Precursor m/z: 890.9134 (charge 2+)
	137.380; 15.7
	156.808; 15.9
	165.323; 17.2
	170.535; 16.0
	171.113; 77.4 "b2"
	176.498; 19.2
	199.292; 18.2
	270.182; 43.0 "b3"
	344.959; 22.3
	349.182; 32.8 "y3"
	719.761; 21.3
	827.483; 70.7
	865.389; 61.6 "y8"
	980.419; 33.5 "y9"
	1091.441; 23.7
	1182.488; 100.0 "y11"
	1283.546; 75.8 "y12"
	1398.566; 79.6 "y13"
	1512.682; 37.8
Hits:
1. VAVLDTSN(deam)DSSNLDSSR (confidence 95%)
PTMs: deamidation on N8; Calculated mass: 1779.8123 Da; Intensity explained: 64%; Backbone bonds with an ion: 8 of 16; From protein: Protein 4.1 homolog isoform X1 (LOC113494423, A0A7E5VJS5); Species: Trichoplusia ni; Neutral mass: 1779.812 Da

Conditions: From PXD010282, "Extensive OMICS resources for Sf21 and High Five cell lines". Species listed for the study: Spodoptera frugiperda and Trichoplusia ni. Conditions of this sample: strain: High Five; material: cells; extract: tryptic peptides, high pH reversed-phase prefractionated; method: MaxQuant Andromeda peak list, HCD FTMS. Proteins were digested with trypsin. These are deconvoluted peaks, so an ion of higher charge, the precursor included, can appear at its 1+ m/z.